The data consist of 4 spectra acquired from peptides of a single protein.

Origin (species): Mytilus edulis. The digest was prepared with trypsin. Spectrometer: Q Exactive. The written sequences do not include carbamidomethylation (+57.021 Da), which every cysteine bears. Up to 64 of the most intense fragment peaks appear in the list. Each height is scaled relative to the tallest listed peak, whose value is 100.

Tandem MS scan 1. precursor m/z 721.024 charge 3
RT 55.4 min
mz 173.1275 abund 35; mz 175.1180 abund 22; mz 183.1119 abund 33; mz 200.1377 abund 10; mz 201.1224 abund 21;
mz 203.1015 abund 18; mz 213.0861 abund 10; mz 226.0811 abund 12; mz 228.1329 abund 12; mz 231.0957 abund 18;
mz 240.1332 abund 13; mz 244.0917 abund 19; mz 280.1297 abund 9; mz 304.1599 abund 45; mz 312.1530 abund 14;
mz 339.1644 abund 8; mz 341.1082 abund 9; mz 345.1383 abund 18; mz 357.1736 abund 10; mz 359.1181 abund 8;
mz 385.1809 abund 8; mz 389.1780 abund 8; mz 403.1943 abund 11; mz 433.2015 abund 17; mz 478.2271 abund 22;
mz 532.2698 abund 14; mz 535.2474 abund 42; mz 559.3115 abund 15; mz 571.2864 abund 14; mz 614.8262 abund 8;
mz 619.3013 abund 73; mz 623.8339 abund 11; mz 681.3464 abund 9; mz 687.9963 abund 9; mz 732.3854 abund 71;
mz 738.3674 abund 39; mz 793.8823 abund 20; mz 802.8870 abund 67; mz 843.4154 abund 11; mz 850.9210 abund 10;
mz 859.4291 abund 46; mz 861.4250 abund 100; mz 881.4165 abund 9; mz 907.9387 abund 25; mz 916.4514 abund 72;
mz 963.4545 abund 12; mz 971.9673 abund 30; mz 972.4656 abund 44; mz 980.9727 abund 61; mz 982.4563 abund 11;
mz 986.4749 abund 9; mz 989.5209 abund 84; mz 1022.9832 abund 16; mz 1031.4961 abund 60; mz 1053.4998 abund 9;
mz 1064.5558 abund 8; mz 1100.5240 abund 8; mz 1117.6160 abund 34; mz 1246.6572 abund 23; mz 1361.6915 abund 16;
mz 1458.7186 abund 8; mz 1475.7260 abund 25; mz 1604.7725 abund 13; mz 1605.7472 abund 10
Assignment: VTENLENDEKKELSVEER (very strong)
Fragment matches:
861.4250 → y7
989.5209 → y8
619.3013 → y5
916.4514 → y15²⁺
732.3854 → y6
802.8870 → y13²⁺
980.9727 → y16²⁺
1031.4961 → y17²⁺
859.4291 → y14²⁺
304.1599 → y2
972.4656 → y16-NH3²⁺
738.3674 → y12²⁺
173.1275 → a2
1117.6160 → y9
183.1119 → b2-H2O
971.9673 → y16-H2O²⁺
907.9387 → y15-NH3²⁺
1475.7260 → y12
1246.6572 → y10
175.1180 → y1
201.1224 → b2
793.8823 → y13-H2O²⁺
244.0917 → int(EN)
231.0957 → int(TE)
345.1383 → int(TEN)
203.1015 → int(TE-CO)
433.2015 → y3
1361.6915 → y11
1022.9832 → y17-NH3²⁺
559.3115 → y9²⁺
312.1530 → b3-H2O
532.2698 → y4
1604.7725 → y13
226.0811 → int(EN-H2O)
228.1329 → int(NL)
843.4154 → y7-H2O
623.8339 → y10²⁺
200.1377 → int(NL-CO)
213.0861 → int(TE-H2O)
850.9210 → y14-NH3²⁺
357.1736 → int(ENL)
681.3464 → y11²⁺
341.1082 → int(END-H2O)
687.9963 → y17³⁺
614.8262 → y10-H2O²⁺
339.1644 → int(ENL-H2O)
359.1181 → int(END)

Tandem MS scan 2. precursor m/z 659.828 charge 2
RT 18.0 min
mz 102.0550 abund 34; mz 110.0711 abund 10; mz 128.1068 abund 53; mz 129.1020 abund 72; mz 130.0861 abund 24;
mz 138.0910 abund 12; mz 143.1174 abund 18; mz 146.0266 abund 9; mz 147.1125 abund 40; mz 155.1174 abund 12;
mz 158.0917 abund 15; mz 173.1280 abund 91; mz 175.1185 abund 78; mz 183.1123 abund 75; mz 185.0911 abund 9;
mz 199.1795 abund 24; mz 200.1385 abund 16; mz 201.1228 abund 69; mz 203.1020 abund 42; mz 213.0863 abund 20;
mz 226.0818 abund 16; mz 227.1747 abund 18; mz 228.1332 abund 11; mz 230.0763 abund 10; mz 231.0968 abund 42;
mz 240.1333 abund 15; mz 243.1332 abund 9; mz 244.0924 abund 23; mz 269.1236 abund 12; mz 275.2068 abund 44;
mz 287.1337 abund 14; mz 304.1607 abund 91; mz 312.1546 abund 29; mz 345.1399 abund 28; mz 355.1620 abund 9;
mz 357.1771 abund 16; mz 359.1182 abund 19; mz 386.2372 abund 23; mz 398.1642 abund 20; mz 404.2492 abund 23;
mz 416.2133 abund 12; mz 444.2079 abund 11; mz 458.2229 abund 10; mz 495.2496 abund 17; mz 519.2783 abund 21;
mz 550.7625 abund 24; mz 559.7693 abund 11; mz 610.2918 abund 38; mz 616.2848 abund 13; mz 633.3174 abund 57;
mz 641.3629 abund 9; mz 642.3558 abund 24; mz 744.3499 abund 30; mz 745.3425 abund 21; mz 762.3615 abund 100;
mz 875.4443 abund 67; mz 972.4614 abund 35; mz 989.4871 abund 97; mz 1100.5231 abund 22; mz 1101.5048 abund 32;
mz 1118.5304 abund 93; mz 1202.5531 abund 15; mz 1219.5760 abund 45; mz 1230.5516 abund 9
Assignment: VTENLENDEKK (very strong)
Fragment matches:
762.3615 → y6
989.4871 → y8
1118.5304 → y9
173.1280 → a2
183.1123 → b2-H2O
129.1020 → y1-H2O
201.1228 → b2
875.4443 → y7
633.3174 → y5
1219.5760 → y10
275.2068 → y2
231.0968 → int(TE)
203.1020 → int(TE-CO)
147.1125 → y1
610.2918 → y10²⁺
972.4614 → y8-NH3
102.0550 → imm. E
1101.5048 → y9-NH3
744.3499 → y6-H2O
312.1546 → b3-H2O
345.1399 → int(TEN)
550.7625 → y9-H2O²⁺
130.0861 → y1-NH3
404.2492 → y3
386.2372 → y3-H2O
244.0924 → int(EN)
1100.5231 → y9-H2O
519.2783 → y4
213.0863 → int(TE-H2O)
359.1182 → int(END)
495.2496 → y8²⁺
200.1385 → int(NL-CO)
226.0818 → int(EN-H2O)
357.1771 → int(ENL)
1202.5531 → y10-NH3
416.2133 → a4
228.1332 → int(NL)
444.2079 → b4
559.7693 → y9²⁺
458.2229 → int(TENL)
230.0763 → int(ND)
243.1332 → int(LE)

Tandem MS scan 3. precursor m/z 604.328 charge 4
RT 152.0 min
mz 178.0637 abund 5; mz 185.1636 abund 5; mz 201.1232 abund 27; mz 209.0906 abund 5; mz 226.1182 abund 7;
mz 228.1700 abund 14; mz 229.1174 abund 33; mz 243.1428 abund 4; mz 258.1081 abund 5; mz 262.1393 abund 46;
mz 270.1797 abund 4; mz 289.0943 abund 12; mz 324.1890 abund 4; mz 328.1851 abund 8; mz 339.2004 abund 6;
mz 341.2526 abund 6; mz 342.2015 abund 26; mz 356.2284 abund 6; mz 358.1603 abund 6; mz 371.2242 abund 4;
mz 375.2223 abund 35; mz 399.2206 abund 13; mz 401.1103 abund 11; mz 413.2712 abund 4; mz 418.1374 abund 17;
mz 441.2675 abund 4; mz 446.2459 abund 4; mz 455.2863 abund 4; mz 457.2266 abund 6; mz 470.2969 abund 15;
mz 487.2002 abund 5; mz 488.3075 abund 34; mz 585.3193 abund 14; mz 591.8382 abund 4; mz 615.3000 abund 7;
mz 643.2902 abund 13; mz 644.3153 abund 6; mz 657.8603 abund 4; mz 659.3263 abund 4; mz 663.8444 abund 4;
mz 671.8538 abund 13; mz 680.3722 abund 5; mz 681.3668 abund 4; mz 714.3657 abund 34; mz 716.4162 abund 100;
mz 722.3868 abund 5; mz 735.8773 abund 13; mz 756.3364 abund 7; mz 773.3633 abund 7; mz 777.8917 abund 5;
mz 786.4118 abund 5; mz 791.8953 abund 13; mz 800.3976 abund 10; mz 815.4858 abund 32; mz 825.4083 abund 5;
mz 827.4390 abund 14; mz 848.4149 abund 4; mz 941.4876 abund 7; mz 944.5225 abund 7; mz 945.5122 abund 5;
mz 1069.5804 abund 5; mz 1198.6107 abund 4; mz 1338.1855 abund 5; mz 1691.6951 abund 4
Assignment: VKLEDELNKICQEVLDLLDK (very strong)
Fragment matches:
716.4162 → y6
262.1393 → y2
375.2223 → y3
488.3075 → y4
714.3657 → b6
229.1174 → int(EV)
815.4858 → y7
201.1232 → int(EV-CO)
342.2015 → int(EVL)
418.1374 → int(CQE)
470.2969 → b4
827.4390 → b7
585.3193 → b5
228.1700 → b2
735.8773 → b12²⁺
671.8538 → b11²⁺
791.8953 → b13-NH3²⁺
289.0943 → int(CQ)
800.3976 → b13²⁺
328.1851 → int(VLD)
944.5225 → y8
941.4876 → b8
358.1603 → int(LED)
457.2266 → int(EVLD)
341.2526 → b3
356.2284 → int(LNK)
1069.5804 → b9
487.2002 → int(LEDE)
258.1081 → int(QE)
455.2863 → int(LDLL)
441.2675 → int(VLDL)
243.1428 → int(NK)
324.1890 → int(EVL-H2O)
591.8382 → b10²⁺

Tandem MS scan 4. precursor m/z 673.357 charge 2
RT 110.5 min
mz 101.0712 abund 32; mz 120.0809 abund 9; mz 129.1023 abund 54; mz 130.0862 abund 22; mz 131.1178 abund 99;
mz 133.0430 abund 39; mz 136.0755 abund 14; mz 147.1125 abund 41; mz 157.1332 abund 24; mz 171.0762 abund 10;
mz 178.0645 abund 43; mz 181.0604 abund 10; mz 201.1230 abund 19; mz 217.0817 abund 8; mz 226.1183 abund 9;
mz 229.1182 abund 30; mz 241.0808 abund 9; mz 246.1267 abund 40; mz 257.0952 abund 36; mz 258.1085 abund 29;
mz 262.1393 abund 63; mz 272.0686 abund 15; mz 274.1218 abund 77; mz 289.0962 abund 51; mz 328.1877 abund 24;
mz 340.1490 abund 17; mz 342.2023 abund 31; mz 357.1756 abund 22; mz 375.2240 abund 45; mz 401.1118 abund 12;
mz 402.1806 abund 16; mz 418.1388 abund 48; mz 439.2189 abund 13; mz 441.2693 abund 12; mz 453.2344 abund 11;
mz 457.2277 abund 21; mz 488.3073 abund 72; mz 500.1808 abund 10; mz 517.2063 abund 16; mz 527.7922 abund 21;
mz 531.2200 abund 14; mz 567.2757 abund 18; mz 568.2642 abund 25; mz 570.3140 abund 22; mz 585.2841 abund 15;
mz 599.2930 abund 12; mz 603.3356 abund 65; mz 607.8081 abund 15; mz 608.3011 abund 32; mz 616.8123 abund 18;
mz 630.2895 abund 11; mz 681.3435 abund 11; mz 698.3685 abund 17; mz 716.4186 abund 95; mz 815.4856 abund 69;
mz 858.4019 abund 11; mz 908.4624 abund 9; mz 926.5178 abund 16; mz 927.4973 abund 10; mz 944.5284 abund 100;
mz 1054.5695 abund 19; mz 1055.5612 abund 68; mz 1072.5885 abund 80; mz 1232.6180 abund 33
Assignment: ICQEVLDLLDK (very strong)
Fragment matches:
944.5284 → y8
716.4186 → y6
1072.5885 → y9
274.1218 → b2
488.3073 → y4
815.4856 → y7
1055.5612 → y9-NH3
603.3356 → y5
262.1393 → y2
129.1023 → y1-H2O
289.0962 → int(CQ)
418.1388 → int(CQE)
375.2240 → y3
147.1125 → y1
246.1267 → a2
133.0430 → imm. C(cam)
1232.6180 → y10
101.0712 → imm. Q
608.3011 → y10-NH3²⁺
342.2023 → int(EVL)
229.1182 → int(EV)
258.1085 → int(QE)
328.1877 → int(VLD)
357.1756 → int(QEV)
130.0862 → y1-NH3
457.2277 → int(EVLD)
527.7922 → y9-H2O²⁺
201.1230 → int(EV-CO)
1054.5695 → y9-H2O
616.8123 → y10²⁺
926.5178 → y8-H2O
402.1806 → b3
517.2063 → int(CQEV)
607.8081 → y10-H2O²⁺
531.2200 → b4
441.2693 → int(VLDL)
630.2895 → b5
858.4019 → b7
927.4973 → y8-NH3

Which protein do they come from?
YWHAB_Q_Z (MEDL_42393, A0A8S3TGS3).

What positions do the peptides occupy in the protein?
VTENLENDEKK (32-42), VTENLENDEKKELSVEER (32-49), VKLEDELNKICQEVLDLLDK (92-111), ICQEVLDLLDK (101-111).

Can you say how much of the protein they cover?
38 of 248 amino acid residues (15%).